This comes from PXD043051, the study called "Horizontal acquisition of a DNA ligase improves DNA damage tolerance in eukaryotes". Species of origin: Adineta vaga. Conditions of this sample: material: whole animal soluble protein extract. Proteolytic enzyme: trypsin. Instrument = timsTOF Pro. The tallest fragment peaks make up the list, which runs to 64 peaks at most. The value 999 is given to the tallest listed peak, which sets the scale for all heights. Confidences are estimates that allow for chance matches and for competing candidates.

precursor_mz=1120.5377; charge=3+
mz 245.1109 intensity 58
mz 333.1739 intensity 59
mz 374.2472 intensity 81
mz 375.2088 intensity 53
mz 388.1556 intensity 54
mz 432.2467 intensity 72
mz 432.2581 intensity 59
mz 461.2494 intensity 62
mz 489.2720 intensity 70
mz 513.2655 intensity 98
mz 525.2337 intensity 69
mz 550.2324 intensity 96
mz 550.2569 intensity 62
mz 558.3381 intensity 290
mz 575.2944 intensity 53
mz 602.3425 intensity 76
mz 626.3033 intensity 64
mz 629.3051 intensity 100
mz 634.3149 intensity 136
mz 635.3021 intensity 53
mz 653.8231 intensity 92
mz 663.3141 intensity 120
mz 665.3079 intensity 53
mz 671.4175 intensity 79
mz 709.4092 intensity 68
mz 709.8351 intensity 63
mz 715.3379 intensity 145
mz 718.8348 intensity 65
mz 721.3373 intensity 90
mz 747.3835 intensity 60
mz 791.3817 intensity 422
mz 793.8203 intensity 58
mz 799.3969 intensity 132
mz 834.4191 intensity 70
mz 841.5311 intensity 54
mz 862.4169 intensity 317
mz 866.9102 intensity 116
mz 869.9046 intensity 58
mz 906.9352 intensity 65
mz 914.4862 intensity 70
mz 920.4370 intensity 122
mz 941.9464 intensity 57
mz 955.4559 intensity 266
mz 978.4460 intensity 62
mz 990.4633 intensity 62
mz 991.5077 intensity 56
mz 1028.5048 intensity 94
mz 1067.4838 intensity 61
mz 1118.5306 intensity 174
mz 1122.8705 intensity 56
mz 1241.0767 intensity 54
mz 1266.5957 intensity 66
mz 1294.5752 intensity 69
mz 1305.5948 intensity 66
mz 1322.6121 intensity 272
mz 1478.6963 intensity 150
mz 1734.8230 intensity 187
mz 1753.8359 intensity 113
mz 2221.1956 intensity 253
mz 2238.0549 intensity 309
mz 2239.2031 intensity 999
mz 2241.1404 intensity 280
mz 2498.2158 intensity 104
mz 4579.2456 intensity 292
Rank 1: AFMEALQAGADISMIGQFGVGFYSC[Carbamidomethyl]YLVADK, very likely, 90%
PTMs: carbamidomethylation on C25; Formula: C152H227N35O45S3; Calculated mass: 3358.5712 Da; Mass error: +6.0 ppm; Intensity explained: 37%; Backbone bonds with an ion: 14 of 30; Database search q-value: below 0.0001; Neutral mass: 3358.591 Da; Residues the ladder does not order: A1-A5, G9-A10, D11-S13, M14-G16, G19-V20, G21-F22, S24-L27, A29-K31
Assignments: 791.3817 -> b7, 862.4169 -> b8, 2238.0549 -> y20-NH3, 1322.6121 -> y11, 955.4559 -> y8, 1734.8230 -> b17, 1118.5306 -> y9, 1478.6963 -> y13, 663.3141 -> b6, 1753.8359 -> y15, 2498.2158 -> y23, 550.2324 -> b5, 432.2467 -> y4, 834.4191 -> a8, 1305.5948 -> b13, 990.4633 -> b10, 333.1739 -> y3, 245.1109 -> y2-NH3, 1241.0767 -> y23-NH3^2